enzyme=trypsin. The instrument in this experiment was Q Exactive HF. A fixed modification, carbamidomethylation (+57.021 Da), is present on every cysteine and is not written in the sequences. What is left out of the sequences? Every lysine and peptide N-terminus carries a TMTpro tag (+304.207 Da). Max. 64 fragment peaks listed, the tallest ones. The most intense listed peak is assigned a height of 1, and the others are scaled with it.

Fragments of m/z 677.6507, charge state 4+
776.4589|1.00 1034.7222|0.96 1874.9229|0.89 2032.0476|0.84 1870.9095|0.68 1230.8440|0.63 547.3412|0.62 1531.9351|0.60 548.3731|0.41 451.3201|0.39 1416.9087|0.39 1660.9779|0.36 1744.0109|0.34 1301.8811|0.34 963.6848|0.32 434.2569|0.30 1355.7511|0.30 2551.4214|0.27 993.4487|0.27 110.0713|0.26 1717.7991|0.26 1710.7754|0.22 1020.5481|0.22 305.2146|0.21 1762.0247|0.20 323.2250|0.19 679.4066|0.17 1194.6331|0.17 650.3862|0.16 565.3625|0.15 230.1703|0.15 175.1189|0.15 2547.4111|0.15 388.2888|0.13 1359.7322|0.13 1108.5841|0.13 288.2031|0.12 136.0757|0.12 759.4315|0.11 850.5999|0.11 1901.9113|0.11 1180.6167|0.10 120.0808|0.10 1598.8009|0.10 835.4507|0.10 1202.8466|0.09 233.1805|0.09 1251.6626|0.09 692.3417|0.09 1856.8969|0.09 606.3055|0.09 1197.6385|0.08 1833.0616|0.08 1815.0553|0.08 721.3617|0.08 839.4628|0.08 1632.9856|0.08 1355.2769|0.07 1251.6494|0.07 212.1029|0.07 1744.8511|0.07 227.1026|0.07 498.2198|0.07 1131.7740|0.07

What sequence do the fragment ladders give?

A precursor at m/z 677.6507 with charge 4+ means a neutral mass of 2706.574 Da.

y ladder, read from the C-terminal end, beginning with water plus a proton (19.018):
y1 451.3201: +432.3023 = K(+304.21)
y2 565.3625: +114.0424 = N
y3 679.4066: +114.0441 = N
y4 776.4589: +97.0523 = P
Beyond the last y ion, up to the whole peptide (MH+): 1931.12 = a gap that this step does not resolve

The b series is read from the N-terminus and starts from a proton (1.007):
b2 850.5999: +849.5926 = a mass that would fit K(+304.21) + L/I, after taking off the terminal +304.21
b3 963.6848: +113.0849 = L/I
b4 1034.7222: +71.0374 = A
b5 1131.7740: +97.0518 = P
b6 1230.8440: +99.0700 = V
b7 1301.8811: +71.0371 = A
b8 1416.9087: +115.0276 = D
b9 1531.9351: +115.0264 = D
b10 1660.9779: +129.0428 = E
b11 1762.0247: +101.0468 = T
b12 1833.0616: +71.0369 = A

b 1833.0616 plus y 776.4589 differs from the neutral mass plus two protons by 99.07 = V

Result: (849.5926 Da)LAPVADDETAVPNNK, incomplete where a mass is shown. L stands for leucine or isoleucine, which have the same mass.

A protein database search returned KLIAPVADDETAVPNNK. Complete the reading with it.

849.5926: (tmtpro)-K(tmtpro)L, 849.593 by calculation
Calculated mass 2706.574 Da; observed 2706.574 Da.

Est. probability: 99%
Peak identities: internal PN (212.1029); cleaved tag (305.2146); y1 (451.3201); internal PVADD (498.2198); y2 (565.3625); y3 (679.4066); y4-NH3 (759.4315); y4 (776.4589); b2 (850.5999); b3 (963.6848); b4 (1034.7222); b5 (1131.7740); a6 (1202.8466); b6 (1230.8440); b7 (1301.8811); b8 (1416.9087); b9 (1531.9351); a10 (1632.9856); b10 (1660.9779); b11-H2O (1744.0109); b11 (1762.0247); b12-H2O (1815.0553); b12 (1833.0616)